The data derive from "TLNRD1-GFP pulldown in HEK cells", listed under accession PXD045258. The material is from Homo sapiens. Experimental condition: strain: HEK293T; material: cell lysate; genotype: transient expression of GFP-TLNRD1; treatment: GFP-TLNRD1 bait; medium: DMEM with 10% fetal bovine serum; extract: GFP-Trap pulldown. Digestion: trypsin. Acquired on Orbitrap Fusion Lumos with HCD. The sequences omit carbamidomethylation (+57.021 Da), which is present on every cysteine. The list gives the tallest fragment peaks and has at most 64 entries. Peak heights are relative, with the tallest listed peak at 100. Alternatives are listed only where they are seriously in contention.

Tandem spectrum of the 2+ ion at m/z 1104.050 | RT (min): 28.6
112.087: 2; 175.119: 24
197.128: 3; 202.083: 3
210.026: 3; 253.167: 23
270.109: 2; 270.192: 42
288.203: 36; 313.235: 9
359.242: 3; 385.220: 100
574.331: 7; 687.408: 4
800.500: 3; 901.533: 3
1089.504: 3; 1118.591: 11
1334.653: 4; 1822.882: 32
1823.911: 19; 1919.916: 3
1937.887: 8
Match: LRN[+0.9840]SACAVSEGCTLLSQALR (prob. 98%)
Modified residues: deamidation on N3
Theoretical neutral mass: 2206.0834 Da
Intensity explained: 89%
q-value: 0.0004
Precursor neutral mass: 2206.085 Da
Annotated peaks: 112.087 imm R-NH3, 175.119 y1, 253.167 b2-NH3, 270.192 b2, 288.203 y2, 359.242 y3, 385.220 b3, 574.331 y5, 687.408 y6, 800.500 y7, 901.533 y8, 1089.504 b10, 1118.591 y10, 1334.653 y12, 1822.882 y17, 1919.916 b18, 1937.887 y18